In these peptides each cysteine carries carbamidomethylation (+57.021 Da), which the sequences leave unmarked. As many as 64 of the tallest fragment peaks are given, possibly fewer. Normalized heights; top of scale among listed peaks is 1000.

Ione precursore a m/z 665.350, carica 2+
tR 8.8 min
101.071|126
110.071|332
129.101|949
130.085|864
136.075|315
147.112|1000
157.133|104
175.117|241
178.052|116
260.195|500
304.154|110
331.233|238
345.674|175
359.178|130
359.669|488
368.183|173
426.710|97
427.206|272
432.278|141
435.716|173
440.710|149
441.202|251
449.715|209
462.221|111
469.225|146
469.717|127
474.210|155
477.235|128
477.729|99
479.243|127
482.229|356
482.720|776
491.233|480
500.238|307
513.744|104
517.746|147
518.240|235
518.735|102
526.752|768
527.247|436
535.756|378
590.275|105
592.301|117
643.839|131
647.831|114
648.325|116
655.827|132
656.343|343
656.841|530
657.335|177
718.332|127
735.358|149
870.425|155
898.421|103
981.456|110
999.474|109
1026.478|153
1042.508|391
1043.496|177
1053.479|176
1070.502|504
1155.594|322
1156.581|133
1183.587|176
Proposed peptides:
* QGHRQQYTAIK: confident, 99%
Backbone bonds with an ion: 7 of 10 | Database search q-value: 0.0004 | Source protein: Large ribosomal subunit protein bL21 (rplU, Q9L1I0) | Location: 87-97 | Neutral mass: 1328.685 Da
What each peak is: 101.071: a1; 110.071: immonium H; 129.101: y1-18; 130.085: y1-17; 136.075: immonium Y; 147.112: y1; 260.195: y2; 304.154: b5^2; 331.233: y3; 359.178: b6-18^2; 359.669: b6-17^2; 368.183: b6^2; 432.278: y4; 440.710: b7-18^2; 441.202: b7-17^2; 449.715: b7^2; 462.221: b4-17; 479.243: b4; 491.233: b8-18^2; 500.238: b8^2; 526.752: b9-18^2; 527.247: b9-17^2; 535.756: b9^2; 590.275: b5-17; 592.301: b10^2; 656.343: precursor-18^2; 656.841: precursor-17^2; 718.332: b6-17; 735.358: b6; 870.425: a7; 898.421: b7; 981.456: b8-18; 999.474: b8; 1042.508: a9; 1053.479: b9-17; 1070.502: b9; 1155.594: a10; 1183.587: b10

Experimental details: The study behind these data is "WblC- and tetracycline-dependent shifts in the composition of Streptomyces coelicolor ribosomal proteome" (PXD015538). Derived from Streptomyces coelicolor A3(2). Experimental condition: strain: A3(2); material: 70S ribosome fraction; genotype: wblC deletion mutant; treatment: tetracycline; dose: 0.25 µg/ml; time: 2 h. Enzyme used for proteolysis: trypsin. The fragmentation method was HCD, and the measurements were made on Q Exactive.